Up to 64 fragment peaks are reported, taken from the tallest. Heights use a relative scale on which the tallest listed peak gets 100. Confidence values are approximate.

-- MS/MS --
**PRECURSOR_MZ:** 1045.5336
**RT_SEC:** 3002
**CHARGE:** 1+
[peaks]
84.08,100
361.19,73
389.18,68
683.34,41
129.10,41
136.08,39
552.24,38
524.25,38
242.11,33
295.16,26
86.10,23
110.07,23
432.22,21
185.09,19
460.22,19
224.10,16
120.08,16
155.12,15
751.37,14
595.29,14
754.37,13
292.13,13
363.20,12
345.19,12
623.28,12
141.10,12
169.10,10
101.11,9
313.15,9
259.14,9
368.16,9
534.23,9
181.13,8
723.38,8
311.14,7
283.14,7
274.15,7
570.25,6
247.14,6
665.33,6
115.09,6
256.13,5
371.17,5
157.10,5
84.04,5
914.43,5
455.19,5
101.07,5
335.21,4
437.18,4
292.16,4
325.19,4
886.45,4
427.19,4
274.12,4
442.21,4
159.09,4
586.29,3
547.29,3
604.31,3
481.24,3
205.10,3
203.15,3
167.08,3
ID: KYAPSGFYI
How sure: secure, 99%
Mods: none | Molecular formula: C52H72N10O13 | Precursor mass error: -1.6 ppm | Bond coverage: 7 of 8 | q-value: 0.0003 | Source protein: WD repeat-containing protein 1 (WDR1, O75083) | Protein's organism: Homo sapiens | Observed mass: 1044.526 Da
Labelled peaks:
84.08,immonium K-NH3
389.18,internal PSGF
683.34,y6
136.08,immonium Y
552.24,internal PSGFY
242.11,internal PSG
295.16,y2
86.10,immonium L/I
224.10,internal PSG-H2O
120.08,immonium F
751.37,b7
754.37,y7
292.13,internal SGF
363.20,b3
101.11,a1
313.15,internal APSG
368.16,internal GFY
723.38,a7
665.33,y6-H2O
256.13,internal APS
914.43,b8
455.19,internal SGFY
335.21,a3
292.16,b2
886.45,a8
274.12,internal SGF-H2O
586.29,y5
547.29,b5
604.31,b6
481.24,y4-H2O

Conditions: The sample comes from Homo sapiens. Protease: none. The experiment used Q Exactive as its mass spectrometer.